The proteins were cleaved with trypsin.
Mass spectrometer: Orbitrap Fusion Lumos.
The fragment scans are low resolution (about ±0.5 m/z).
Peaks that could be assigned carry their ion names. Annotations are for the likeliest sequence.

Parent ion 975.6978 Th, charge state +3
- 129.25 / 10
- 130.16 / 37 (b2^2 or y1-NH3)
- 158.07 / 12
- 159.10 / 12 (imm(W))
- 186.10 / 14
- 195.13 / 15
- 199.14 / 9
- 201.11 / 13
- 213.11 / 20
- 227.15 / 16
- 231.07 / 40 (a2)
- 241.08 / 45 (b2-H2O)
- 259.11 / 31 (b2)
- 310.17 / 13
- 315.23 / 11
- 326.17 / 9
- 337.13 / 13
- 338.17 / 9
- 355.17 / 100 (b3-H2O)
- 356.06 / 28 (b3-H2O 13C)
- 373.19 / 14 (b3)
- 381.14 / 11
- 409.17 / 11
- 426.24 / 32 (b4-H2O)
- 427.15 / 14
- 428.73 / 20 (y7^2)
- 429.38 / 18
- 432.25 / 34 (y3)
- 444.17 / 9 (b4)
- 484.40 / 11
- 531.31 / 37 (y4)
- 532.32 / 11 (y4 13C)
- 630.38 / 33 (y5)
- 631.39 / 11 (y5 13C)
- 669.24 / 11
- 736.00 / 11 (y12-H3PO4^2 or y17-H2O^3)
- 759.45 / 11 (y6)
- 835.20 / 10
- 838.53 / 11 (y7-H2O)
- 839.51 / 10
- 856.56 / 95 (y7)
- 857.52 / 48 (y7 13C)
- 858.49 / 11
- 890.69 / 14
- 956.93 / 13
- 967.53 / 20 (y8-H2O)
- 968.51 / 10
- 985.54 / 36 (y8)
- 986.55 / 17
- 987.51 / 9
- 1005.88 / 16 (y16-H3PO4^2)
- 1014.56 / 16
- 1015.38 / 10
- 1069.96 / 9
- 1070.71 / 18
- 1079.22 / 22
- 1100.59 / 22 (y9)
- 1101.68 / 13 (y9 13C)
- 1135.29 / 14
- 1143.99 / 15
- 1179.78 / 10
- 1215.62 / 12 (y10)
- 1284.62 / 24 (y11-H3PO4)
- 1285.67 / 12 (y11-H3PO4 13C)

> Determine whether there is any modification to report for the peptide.
Yes, the peptide bears phosphorylation on S10 and phosphorylation on S13.

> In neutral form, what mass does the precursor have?
Computed: 2924.072 Da. Method: (m/z − 1.00728) × 3.

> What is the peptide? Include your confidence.
EENAEEDDES[Phospho]EWS[Phospho]DDEPEVVREK, 99%

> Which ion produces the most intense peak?
What appears at m/z 355.17 is b3-H2O, namely the first 3 residues (EEN), charge 1+ after loss of water.

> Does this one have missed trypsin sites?
Yes, 1: after R21.